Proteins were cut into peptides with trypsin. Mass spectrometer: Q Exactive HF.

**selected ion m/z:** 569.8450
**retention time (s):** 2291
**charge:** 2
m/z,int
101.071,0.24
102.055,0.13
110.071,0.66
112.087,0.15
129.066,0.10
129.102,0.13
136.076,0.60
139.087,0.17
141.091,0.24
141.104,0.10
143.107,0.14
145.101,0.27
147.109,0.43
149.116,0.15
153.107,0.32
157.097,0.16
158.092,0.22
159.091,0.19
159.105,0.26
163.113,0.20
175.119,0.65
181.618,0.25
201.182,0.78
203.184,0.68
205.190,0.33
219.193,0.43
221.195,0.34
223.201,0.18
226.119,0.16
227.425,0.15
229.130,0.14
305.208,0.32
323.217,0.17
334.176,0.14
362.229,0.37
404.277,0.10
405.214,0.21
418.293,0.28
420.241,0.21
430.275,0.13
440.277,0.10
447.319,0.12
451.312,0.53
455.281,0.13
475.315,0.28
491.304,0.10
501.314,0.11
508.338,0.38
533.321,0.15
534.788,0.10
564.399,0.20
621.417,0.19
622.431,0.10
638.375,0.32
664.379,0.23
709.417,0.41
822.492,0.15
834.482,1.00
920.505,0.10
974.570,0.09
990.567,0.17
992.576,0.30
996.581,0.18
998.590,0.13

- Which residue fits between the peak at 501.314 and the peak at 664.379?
  The spacing comes out at 163.065. That corresponds to tyrosine (Y), residue mass 163.063.

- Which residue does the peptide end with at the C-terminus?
  R = arginine.

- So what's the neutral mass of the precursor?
  1137.675 Da; that is (m/z − 1.00728) times 2.

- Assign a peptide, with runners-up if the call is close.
  [iTRAQ8plex]-GIYALAAR
Match confidence: fairly confident

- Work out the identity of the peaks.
  175.119 y1; 136.076 imm Y; 709.417 b4; 362.229 b1; 305.208 whole tag; 638.375 b3; 475.315 b2; 664.379 y6; 158.092 y1-NH3; 112.087 imm R-NH3; 822.492 b5; 229.130 y2-NH3; 430.275 y4; 447.319 a2; 501.314 y5

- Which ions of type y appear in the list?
  y1, y4, y5 and y6.

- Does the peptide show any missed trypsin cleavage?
  No site was missed.

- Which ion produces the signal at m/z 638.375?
  Ion: b3. m/z: 638.375. Corresponds to the first 3 residues (GIY), charge 1+.

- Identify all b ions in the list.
  b1, b2, b3, b4 and b5.